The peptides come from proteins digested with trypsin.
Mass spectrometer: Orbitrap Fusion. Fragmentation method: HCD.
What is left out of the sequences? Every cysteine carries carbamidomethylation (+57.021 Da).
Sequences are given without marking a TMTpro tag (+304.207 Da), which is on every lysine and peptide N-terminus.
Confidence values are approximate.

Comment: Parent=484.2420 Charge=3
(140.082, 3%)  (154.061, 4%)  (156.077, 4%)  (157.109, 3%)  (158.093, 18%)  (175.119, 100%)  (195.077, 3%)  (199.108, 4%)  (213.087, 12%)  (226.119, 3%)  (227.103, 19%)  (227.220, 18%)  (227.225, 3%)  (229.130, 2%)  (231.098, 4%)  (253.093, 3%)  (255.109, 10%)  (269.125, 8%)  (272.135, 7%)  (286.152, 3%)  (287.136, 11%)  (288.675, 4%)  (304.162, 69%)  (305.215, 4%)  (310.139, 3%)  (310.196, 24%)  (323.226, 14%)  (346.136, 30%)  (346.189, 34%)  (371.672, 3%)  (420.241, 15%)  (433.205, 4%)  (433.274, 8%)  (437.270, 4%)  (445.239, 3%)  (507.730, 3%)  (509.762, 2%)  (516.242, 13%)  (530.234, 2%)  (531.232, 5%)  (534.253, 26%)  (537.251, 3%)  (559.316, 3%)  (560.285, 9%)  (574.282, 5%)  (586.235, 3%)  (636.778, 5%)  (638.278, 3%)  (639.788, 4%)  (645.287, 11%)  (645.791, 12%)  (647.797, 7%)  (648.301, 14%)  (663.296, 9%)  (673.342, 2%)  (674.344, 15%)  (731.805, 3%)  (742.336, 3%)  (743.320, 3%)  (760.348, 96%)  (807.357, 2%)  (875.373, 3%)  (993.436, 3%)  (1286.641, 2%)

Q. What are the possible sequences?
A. {"DRDPETEER": "secure, 99%"}

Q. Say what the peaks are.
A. 157.109 [y1-H2O], 158.093 [y1-NH3], 175.119 [y1], 199.108 [PE-CO internal], 213.087 [DP internal], 227.103 [PE internal], 231.098 [ET internal], 272.135 [RD internal], 286.152 [y2-H2O], 287.136 [y2-NH3], 288.675 [b2 2+], 304.162 [y2], 305.215 [tag ion], 346.189 [b3 2+], 371.672 [y6-H2O 2+], 420.241 [b1], 433.205 [y3], 507.730 [y8-NH3 2+], 509.762 [b6 2+], 516.242 [y8 2+], 534.253 [y4], 559.316 [b2-NH3], 574.282 [b7 2+], 586.235 [PETEE internal], 645.287 [y5-H2O], 663.296 [y5], 674.344 [b3-NH3], 742.336 [y6-H2O], 743.320 [y6-NH3], 760.348 [y6], 875.373 [y7]